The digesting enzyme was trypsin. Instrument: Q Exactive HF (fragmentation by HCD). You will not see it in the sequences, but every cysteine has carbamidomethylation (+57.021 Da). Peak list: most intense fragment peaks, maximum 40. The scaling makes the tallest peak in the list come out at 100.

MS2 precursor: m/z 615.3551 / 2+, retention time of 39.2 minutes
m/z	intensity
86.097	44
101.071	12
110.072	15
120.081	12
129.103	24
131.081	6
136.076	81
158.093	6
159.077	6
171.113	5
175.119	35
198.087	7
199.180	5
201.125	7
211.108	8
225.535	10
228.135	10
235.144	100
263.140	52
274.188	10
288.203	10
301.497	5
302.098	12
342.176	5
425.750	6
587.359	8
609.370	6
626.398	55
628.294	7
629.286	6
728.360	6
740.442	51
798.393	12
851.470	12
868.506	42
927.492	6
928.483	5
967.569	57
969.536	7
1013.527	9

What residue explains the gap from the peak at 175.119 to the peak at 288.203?
Difference 113.084, in line with leucine or isoleucine (L/I) (residue mass 113.084).

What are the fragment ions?
175.119 y1 +R, 288.203 y2 +L, 626.398 y5 +PQL, 740.442 y6 +N, 868.506 y7 +Q, 967.569 y8 +V, 263.140 b2 +YV, 158.093 y1-NH3, 609.370 y5-NH3, 851.470 y7-NH3, 235.144 a2, 228.135 int(VQ), 342.176 int(VQN), 86.097 imm. L/I, 101.071 imm. Q, 136.076 imm. Y

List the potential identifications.
YVVQNPQLLR, probability 99%

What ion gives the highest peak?
Assignment for m/z 235.144: a2, i.e. the first 2 residues (YV), charge 1+, minus CO.

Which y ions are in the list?
y1, y2, y5, y6, y7 and y8.

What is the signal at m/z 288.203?
m/z 288.203 represents y2, namely the last 2 residues (LR), charge 1+.